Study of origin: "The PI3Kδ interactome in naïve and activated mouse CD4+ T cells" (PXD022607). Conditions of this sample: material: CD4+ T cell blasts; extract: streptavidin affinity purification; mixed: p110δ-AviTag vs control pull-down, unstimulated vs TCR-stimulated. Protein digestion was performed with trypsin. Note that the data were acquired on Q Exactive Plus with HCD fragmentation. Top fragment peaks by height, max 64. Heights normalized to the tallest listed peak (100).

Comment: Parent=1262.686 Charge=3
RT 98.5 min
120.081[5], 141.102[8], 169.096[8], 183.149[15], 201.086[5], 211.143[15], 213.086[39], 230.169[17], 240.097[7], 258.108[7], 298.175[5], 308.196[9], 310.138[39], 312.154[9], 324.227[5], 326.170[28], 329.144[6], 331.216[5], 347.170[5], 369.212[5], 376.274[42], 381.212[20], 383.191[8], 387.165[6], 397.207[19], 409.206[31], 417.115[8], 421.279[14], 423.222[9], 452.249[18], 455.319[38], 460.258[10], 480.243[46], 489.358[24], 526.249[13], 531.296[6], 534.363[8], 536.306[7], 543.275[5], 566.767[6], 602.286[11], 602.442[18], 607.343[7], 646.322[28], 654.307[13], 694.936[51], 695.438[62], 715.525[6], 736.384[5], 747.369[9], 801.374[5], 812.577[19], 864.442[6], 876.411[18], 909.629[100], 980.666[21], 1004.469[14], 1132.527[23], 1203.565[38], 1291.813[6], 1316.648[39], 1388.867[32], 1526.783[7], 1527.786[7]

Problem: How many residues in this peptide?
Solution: Residues: 31.

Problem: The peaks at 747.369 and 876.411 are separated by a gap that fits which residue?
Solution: The spacing comes out at 129.042. That corresponds to glutamate (E), residue mass 129.043.

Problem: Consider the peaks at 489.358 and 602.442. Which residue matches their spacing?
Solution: The distance between the peaks is 113.084, which fits the residue mass of leucine or isoleucine (L/I), 113.084.

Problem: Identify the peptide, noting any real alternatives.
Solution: [TMT6plex]-TEADTEQQALPLPDLAEQFAPPDVAPPLLIK[TMT6plex] (firm)

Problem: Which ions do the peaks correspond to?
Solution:
mz,ion
909.629,y6
695.438,y11 2+ M+1
694.936,y11 2+
480.243,internal PPDVA
376.274,y1
310.138,internal PPD
213.086,internal PD
1316.648,b10
455.319,y6 2+
1203.565,b9
1388.867,y11
409.206,internal PPDV
326.170,internal LPD
646.322,b4
489.358,y2
1132.527,b8
980.666,y7
397.207,internal PDLA
812.577,y5
602.442,y3
876.411,b6
230.169,intact tag
211.143,internal LP
183.149,internal LP-CO
1004.469,b7
421.279,internal LPLP
526.249,internal PDLAE
654.307,internal PDLAEQ
460.258,b2
312.154,internal PDV
308.196,internal PLP
423.222,internal PLPD
747.369,b5
534.363,internal PPLLI
383.191,internal PDVA
169.096,internal AP
141.102,internal AP-CO
258.108,internal EQ
1527.786,b12 M+1
607.343,internal PLPDLA
240.097,internal EQ-H2O
1526.783,b12
536.306,internal PLPDL
531.296,b3
1291.813,y10
715.525,y4
329.144,internal AEQ
120.081,F immonium
347.170,internal QFA
201.086,internal EA
331.216,b1
324.227,internal LPL

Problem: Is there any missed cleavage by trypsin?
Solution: No missed cleavages.

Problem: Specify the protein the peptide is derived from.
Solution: Phosphatidylinositol 3-kinase regulatory subunit alpha (Pik3r1, P26450), residues 104 to 134.